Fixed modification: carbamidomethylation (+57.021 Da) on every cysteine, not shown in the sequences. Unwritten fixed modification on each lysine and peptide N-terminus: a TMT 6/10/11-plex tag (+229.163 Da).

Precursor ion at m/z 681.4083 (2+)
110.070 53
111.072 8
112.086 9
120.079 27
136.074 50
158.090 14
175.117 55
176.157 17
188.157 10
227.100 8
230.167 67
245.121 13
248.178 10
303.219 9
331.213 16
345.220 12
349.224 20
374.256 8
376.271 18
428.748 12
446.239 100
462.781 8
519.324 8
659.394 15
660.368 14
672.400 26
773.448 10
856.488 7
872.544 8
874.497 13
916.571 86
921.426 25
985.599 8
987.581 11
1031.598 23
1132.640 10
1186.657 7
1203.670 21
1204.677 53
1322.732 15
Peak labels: 175.117 [y1+ +R]; 916.571 [y8+]; 1031.598 [y9+ +N[Deamidated]]; 331.213 [b1+ +T]; 446.239 [b2+ +N[Deamidated]]; 660.368 [b4+ +TL]; 773.448 [b5+ +I]; 874.497 [b6+ +T]; 987.581 [b7+ +L]; 158.090 [y1-NH3+]; 245.121 [y2-NH3+]; 856.488 [b6-H2O+]; 303.219 [a1+]; 672.400 [parent-H2O++]; 112.086 [imm. R-NH3]; 230.167 [cleaved tag]
Candidate: TN[Deamidated]TLITLISR (almost certain, 99%)
Precursor mass error: -7.9 ppm
Backbone bonds with an ion: 7 of 9
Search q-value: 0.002
Organism: Nematostella vectensis
Measured neutral mass: 1360.802 Da
Order not fixed by the main ion series: T3-L4, I8-S9

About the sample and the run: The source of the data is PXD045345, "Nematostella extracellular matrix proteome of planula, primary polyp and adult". Derived from Nematostella vectensis. Recorded for this sample: material: decellularized mesoglea (extracellular matrix). Proteins were proteolysed with trypsin. Acquisition was done on Q Exactive.